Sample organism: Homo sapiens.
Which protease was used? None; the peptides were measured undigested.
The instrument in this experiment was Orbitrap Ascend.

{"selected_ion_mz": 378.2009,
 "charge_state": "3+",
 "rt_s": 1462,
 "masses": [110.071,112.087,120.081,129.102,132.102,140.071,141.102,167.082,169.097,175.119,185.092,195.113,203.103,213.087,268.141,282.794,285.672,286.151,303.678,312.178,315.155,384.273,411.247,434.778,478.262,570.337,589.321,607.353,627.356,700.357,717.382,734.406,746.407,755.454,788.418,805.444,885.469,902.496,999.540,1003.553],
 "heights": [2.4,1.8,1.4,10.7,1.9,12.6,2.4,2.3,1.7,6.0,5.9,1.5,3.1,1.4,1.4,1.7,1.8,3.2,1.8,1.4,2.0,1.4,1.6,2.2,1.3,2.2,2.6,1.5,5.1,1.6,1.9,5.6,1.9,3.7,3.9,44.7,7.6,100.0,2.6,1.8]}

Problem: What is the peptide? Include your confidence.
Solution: ETPAQFRQR
How sure: near certain

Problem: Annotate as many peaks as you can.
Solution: {"902.496": "y(7)", "805.444": "y(6)", "885.469": "y(7)-NH3", "175.119": "y(1)", "734.406": "y(5)", "788.418": "y(6)-NH3", "286.151": "y(2)-NH3", "203.103": "a(2)", "589.321": "y(4)-NH3", "141.102": "int(PA-CO)", "717.382": "y(5)-NH3", "1003.553": "y(8)", "112.087": "imm(R-NH3)", "303.678": "y(4)++", "169.097": "int(PA)", "120.081": "imm(F)", "213.087": "b(2)-H2O"}

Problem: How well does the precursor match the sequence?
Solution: m/z (calc) = 378.2001; error = +2.1 ppm.

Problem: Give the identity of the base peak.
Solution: It is y(7) at m/z 902.496: the last 7 residues (PAQFRQR), charge 1+.

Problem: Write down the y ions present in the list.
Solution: y1, y4, y5, y6, y7 and y8.

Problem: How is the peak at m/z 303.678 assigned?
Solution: m/z 303.678 is assigned as y(4)++, that is, the last 4 residues (FRQR), charge 2+.